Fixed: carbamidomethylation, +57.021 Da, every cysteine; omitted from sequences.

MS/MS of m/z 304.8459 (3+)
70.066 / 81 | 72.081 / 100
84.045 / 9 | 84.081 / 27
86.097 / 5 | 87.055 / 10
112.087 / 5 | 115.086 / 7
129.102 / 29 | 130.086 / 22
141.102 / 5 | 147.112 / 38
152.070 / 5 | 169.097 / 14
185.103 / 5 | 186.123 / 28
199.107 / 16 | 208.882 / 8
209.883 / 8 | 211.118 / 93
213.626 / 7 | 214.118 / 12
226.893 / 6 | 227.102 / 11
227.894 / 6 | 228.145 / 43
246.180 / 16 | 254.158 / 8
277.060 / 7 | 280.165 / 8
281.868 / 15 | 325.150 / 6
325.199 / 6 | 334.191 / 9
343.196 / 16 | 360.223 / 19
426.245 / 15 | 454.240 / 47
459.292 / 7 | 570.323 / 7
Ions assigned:
ion	m/z
imm P	70.066
imm V	72.081
imm E-H2O	84.045
imm K-NH3	84.081
imm N	87.055
imm R-NH3	112.087
y1-H2O	129.102
y1-NH3	130.086
y1	147.112
int. VN-CO	186.123
int. PE-CO	199.107
b2-NH3	211.118
int. VN	214.118
int. PE	227.102
b2	228.145
y2	246.180
int. RP	254.158
b3	325.199
y6-H2O++	334.191
y6++	343.196
y3	360.223
a4	426.245
b4	454.240
y4	459.292
y5-H2O	570.323
Candidate: ARPEVNVK, probability 0.99
PTMs: none | Elemental formula: C39H69N13O12 | Precursor error: -3.3 ppm | Bonds covered: 6 of 7 | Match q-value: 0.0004 | From protein: Laminin subunit alpha-2 (Lama2, Q60675) | Position in protein: 2479-2486

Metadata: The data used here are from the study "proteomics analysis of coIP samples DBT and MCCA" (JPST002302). The origin of the sample is Mus musculus. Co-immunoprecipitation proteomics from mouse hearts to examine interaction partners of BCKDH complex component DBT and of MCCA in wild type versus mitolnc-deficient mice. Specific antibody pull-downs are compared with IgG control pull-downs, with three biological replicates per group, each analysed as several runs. Sample details: treatment: anti-MCCA antibody pull-down. Digested with trypsin. Fragment spectra were generated by HCD and measured on Q Exactive.